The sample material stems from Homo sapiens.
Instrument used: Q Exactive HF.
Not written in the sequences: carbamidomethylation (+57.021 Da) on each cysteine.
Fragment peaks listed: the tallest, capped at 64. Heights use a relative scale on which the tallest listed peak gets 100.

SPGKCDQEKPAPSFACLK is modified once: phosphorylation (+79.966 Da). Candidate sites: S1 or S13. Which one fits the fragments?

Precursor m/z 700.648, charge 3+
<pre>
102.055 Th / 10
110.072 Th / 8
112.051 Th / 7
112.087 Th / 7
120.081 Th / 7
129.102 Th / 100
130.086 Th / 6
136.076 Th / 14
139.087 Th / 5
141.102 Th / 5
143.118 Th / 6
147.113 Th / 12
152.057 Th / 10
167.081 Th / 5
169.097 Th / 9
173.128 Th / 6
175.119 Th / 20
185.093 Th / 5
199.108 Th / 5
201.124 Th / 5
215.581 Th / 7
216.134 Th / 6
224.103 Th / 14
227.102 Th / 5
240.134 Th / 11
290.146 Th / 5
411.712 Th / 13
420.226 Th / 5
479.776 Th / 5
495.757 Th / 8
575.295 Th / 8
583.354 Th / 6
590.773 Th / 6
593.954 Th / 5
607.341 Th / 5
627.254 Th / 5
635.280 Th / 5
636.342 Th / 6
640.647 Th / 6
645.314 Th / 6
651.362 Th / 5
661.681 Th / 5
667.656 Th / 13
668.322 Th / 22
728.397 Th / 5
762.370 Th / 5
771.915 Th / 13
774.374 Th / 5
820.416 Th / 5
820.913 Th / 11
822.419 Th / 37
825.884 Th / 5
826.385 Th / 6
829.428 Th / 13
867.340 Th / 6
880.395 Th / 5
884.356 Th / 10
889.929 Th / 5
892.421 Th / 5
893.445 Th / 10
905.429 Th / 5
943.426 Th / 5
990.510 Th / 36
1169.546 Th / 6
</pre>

ion(s): y7^2 at 411.712, y7 at 822.419 and y9 at 990.510 | fits: S1 | does not fit: S13. The residue carrying it is S1: S(+79.97)PGKCDQEKPAPSFACLK.

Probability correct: 99%
Peak annotations: 102.055: imm. E, 120.081: imm. F, 129.102: y1-H2O, 130.086: y1-NH3, 147.113: y1, 167.081: b2-H3PO4, 224.103: b3-H3PO4, 411.712: y7^2, 420.226: y3, 495.757: y9^2, 590.773: b11-H3PO4^2, 627.254: b6-H3PO4, 822.419: y7, 825.884: y14^2, 826.385: y14^2 M+1, 884.356: b8-H3PO4, 889.929: y15^2, 893.445: y8, 990.510: y9